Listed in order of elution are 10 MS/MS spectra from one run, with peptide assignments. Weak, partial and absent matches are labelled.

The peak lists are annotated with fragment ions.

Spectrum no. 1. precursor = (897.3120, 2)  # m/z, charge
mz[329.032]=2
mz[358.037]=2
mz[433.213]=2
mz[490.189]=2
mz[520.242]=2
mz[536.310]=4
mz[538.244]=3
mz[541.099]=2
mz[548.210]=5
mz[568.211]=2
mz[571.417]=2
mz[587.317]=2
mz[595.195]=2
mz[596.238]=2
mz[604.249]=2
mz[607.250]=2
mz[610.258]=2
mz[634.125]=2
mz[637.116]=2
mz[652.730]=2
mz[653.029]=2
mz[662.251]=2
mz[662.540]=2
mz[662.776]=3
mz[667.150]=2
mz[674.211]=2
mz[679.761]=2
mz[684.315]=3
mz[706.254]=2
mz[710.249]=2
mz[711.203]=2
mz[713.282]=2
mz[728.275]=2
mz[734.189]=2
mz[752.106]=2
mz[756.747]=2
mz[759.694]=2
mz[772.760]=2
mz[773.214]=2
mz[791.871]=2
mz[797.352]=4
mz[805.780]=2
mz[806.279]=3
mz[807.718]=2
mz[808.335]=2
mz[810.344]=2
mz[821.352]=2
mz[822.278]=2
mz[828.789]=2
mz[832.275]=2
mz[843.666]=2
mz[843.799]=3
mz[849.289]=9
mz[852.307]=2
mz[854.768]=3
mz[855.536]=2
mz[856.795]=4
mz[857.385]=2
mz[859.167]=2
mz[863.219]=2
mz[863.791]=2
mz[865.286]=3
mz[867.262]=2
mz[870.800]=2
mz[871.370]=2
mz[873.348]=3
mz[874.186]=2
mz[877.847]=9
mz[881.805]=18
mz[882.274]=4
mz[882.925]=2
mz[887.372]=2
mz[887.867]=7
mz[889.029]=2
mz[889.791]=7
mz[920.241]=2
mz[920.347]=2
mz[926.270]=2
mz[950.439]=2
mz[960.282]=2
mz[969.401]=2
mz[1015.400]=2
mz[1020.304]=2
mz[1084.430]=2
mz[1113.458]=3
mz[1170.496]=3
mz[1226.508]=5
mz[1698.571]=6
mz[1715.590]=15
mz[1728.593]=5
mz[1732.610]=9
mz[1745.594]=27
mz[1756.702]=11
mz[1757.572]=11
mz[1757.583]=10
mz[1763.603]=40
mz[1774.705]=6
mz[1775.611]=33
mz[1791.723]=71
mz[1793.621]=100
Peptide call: unidentified

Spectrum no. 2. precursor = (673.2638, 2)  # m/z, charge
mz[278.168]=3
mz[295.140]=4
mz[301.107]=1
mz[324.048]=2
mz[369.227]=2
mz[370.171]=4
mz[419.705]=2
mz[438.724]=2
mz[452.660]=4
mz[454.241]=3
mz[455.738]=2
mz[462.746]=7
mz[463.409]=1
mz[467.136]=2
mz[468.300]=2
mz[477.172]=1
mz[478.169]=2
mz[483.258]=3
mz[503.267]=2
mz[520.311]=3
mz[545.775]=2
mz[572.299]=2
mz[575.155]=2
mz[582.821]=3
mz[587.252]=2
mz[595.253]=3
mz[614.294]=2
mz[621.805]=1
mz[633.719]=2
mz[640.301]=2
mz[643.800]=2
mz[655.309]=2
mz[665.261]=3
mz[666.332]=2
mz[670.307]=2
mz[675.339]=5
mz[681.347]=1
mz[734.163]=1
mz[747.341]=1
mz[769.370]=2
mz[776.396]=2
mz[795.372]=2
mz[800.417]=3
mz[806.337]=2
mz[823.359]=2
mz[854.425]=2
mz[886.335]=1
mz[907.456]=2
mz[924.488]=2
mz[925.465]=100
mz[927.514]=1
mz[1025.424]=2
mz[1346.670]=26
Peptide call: not identified

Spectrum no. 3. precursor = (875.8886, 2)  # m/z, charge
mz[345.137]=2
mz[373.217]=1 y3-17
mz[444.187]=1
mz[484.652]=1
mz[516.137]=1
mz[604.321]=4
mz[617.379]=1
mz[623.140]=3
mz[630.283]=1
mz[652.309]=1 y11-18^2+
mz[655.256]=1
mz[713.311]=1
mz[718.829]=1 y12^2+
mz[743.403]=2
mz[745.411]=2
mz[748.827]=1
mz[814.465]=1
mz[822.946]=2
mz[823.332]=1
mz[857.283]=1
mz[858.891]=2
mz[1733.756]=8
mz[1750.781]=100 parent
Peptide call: WAGDTATDENHYSKR (0.60) / something else (0.40)

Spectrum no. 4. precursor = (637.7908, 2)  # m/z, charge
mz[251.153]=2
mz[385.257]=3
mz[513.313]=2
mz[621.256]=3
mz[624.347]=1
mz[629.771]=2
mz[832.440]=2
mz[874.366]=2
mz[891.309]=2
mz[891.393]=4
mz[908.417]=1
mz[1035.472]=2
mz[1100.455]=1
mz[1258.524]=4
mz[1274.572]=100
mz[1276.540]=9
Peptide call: no reliable match

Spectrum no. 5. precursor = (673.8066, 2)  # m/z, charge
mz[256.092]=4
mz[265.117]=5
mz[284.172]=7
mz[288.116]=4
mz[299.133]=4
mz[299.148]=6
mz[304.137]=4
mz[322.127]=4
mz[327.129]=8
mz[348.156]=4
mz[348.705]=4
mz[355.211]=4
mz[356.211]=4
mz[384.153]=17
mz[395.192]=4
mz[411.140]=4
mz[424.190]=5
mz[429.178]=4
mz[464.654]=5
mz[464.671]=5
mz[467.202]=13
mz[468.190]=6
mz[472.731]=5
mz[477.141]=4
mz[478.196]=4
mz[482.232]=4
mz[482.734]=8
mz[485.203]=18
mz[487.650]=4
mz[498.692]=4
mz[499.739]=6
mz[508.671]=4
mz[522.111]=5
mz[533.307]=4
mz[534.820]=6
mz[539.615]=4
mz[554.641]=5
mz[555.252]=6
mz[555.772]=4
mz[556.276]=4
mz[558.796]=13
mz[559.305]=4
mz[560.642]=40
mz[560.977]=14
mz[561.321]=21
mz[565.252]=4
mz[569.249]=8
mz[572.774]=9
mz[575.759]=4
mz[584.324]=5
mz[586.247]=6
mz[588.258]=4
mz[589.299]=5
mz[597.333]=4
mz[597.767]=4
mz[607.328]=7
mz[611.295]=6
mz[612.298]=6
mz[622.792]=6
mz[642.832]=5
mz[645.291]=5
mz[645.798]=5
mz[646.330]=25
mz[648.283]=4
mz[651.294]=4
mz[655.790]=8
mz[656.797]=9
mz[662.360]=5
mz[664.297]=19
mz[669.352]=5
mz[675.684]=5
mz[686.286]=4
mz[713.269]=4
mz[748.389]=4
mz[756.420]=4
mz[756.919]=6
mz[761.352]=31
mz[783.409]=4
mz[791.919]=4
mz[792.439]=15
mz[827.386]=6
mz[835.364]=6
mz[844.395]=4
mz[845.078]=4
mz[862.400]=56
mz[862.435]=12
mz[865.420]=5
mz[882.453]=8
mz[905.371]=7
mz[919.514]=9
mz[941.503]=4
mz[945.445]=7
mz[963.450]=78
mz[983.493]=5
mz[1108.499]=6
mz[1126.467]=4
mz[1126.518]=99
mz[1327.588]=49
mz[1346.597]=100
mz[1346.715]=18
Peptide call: none found

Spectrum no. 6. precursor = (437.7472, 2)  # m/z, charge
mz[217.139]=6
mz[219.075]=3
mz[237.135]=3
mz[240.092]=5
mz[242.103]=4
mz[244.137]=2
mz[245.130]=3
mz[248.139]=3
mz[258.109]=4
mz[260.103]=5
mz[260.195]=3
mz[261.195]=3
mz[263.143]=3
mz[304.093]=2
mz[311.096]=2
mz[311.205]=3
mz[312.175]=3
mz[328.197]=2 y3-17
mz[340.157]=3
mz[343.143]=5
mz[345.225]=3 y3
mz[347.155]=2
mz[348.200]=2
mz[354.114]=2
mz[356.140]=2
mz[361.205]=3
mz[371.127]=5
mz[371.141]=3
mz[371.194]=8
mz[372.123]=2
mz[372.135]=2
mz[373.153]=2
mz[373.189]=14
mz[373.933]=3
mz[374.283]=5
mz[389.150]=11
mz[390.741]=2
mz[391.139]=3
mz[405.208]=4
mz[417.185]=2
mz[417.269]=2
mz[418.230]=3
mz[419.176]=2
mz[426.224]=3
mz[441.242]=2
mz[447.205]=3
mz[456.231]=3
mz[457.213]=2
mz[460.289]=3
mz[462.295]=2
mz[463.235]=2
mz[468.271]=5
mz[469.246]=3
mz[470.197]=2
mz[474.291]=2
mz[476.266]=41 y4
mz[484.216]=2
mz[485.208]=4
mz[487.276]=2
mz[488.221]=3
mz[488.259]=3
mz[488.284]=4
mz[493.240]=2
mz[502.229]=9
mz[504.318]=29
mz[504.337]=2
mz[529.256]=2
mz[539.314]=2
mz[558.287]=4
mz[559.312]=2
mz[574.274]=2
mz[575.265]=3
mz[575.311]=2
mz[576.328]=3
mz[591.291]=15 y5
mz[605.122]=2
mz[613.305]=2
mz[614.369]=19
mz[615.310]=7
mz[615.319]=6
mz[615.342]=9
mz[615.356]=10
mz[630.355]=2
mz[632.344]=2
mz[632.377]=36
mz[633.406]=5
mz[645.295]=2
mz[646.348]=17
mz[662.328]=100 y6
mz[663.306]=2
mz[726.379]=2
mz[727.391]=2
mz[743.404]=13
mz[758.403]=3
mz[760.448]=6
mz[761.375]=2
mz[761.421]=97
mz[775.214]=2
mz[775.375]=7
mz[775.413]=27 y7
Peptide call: VIADMGLR (0.80) / something else (0.20)

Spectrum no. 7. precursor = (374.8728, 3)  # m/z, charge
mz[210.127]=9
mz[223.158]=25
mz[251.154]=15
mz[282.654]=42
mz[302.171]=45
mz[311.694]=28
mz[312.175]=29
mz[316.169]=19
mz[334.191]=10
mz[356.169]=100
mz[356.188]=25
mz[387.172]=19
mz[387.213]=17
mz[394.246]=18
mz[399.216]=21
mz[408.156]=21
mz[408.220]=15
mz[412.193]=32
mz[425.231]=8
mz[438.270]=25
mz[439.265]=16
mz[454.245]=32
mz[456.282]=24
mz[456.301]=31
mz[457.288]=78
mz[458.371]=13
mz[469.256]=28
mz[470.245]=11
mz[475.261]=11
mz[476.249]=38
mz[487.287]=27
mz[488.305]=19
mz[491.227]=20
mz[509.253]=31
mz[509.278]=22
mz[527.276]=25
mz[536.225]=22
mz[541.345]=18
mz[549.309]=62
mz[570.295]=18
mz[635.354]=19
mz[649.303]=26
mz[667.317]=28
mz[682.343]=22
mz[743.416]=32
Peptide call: no reliable match

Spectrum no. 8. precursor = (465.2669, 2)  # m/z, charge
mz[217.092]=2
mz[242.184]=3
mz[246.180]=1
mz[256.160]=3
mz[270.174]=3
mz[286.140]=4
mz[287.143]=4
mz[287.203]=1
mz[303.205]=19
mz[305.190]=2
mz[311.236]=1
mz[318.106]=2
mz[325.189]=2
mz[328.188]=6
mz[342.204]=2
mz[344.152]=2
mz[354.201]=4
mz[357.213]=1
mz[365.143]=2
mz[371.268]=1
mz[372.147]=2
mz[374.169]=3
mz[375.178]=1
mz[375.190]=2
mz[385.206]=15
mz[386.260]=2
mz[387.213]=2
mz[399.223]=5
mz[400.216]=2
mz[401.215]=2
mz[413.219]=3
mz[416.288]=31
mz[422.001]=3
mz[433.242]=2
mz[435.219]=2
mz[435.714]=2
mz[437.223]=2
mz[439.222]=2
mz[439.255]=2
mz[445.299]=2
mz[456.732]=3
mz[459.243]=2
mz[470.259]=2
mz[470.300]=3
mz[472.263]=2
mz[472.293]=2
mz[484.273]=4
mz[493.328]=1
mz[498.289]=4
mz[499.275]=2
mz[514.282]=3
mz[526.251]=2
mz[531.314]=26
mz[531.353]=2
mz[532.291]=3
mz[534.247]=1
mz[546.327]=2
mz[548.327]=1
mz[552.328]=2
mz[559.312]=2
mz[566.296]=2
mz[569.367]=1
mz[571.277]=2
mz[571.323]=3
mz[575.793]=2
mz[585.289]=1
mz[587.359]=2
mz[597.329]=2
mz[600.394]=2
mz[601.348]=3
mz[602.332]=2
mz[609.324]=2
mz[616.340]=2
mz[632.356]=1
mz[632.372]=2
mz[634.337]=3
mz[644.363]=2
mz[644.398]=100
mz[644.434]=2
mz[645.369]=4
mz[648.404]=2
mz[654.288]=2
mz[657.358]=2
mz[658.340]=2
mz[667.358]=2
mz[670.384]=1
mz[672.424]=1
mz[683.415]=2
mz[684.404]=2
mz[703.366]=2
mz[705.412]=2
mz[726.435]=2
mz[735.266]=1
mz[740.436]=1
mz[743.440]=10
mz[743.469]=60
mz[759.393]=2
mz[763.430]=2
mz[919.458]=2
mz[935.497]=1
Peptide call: none found

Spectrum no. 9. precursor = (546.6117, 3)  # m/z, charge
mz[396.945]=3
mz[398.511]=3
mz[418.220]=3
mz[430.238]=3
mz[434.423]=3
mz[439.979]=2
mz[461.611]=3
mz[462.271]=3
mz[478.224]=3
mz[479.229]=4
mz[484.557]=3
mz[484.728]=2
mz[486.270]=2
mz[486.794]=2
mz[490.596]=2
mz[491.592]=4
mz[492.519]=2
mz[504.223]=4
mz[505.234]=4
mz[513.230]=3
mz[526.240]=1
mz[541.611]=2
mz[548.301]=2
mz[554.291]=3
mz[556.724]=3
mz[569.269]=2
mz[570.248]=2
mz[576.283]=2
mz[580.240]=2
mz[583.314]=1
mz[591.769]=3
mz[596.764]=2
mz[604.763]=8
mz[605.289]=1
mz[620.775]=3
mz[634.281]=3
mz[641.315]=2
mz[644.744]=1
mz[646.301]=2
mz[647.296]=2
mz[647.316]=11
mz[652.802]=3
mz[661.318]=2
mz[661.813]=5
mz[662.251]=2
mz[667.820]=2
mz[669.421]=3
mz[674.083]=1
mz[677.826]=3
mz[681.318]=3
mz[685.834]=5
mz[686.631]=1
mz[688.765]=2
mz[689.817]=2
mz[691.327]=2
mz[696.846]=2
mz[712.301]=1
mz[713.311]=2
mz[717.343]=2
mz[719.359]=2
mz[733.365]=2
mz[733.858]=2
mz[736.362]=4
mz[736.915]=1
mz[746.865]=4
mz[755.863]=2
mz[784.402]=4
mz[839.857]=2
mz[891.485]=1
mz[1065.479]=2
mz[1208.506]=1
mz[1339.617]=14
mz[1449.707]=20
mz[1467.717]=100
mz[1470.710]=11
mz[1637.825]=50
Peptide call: no confident match

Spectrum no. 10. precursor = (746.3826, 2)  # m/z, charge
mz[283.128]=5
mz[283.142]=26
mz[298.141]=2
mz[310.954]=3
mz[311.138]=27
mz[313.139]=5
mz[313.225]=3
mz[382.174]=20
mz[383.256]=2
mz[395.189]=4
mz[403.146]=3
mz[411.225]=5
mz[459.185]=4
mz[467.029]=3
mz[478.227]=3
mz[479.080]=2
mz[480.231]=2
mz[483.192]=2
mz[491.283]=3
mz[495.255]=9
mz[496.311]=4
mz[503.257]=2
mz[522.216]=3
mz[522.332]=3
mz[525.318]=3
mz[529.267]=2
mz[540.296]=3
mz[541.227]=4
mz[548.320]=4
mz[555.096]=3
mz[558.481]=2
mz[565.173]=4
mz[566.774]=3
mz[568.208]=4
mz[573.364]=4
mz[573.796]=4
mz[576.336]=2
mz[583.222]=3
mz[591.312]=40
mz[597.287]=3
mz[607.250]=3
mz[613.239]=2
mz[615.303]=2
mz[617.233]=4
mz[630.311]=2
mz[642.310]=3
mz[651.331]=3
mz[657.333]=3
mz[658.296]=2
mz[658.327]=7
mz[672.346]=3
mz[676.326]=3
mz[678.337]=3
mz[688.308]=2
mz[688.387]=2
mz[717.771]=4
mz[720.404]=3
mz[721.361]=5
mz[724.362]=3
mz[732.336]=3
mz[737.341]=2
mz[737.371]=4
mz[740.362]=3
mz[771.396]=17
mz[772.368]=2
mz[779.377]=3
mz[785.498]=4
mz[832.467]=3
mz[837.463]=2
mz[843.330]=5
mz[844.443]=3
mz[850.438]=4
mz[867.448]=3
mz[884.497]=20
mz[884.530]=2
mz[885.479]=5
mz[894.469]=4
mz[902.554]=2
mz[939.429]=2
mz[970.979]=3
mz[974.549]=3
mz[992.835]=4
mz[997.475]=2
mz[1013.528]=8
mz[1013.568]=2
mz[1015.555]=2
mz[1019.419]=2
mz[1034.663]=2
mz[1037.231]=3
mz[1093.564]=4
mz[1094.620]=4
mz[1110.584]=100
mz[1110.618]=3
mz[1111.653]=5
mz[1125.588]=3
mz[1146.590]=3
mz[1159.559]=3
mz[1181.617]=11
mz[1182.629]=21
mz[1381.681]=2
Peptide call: none found

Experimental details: The sample was prepared from Caulobacter vibrioides NA1000. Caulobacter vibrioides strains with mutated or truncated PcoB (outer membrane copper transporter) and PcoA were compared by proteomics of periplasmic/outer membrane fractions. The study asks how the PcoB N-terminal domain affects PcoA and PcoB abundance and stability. Recorded for this sample: strain: NA1000; medium: PYE. Protein digestion was performed with trypsin. Measured on timsTOF Pro.